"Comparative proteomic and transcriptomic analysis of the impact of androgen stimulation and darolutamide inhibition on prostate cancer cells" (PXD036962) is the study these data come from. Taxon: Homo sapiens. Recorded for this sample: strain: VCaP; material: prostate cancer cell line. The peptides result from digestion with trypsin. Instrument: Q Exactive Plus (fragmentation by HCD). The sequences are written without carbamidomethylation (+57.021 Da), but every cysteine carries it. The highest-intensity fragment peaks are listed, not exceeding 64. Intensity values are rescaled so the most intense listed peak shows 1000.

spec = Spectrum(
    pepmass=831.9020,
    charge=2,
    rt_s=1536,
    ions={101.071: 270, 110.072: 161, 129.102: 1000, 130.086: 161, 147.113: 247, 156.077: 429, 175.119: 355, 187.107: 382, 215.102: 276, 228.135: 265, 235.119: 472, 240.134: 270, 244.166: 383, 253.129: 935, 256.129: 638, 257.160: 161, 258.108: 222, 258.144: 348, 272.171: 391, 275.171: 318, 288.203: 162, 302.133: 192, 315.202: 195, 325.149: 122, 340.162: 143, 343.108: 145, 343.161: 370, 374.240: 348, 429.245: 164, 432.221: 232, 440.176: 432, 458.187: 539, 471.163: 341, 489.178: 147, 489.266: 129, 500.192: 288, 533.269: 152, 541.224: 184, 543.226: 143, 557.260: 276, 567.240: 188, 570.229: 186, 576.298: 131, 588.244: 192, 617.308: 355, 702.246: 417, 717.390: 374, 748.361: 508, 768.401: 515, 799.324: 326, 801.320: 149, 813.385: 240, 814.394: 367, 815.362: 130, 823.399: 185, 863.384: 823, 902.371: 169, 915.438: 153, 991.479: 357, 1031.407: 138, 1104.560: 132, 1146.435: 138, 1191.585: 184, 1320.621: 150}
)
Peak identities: imm Q = 101.071, y1-H2O = 129.102, y1-NH3 = 130.086, y1 = 147.113, a2 = 187.107, b2 = 215.102, b3-H2O = 325.149, b3 = 343.161, y5 = 432.221, y6 = 533.269, b5-H2O = 541.224, b11-NH3^2+ = 557.260, y9 = 748.361, precursor-NH3^2+ = 823.399, y10 = 863.384, b8 = 915.438, y11 = 991.479, y12 = 1104.560, y13 = 1191.585, y14 = 1320.621
Rank 1: DVQESLKN[Deamidated]GSATGGGNK 0.99
Molecular formula: C66H111N21O29; Calculated monoisotopic mass: 1661.7857 Da; Precursor error: +2.3 ppm; Bonds covered: 10 of 16; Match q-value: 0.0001; Protein: Origin recognition complex subunit 2 (ORC2, Q13416); Organism: Homo sapiens; Observed mass: 1661.789 Da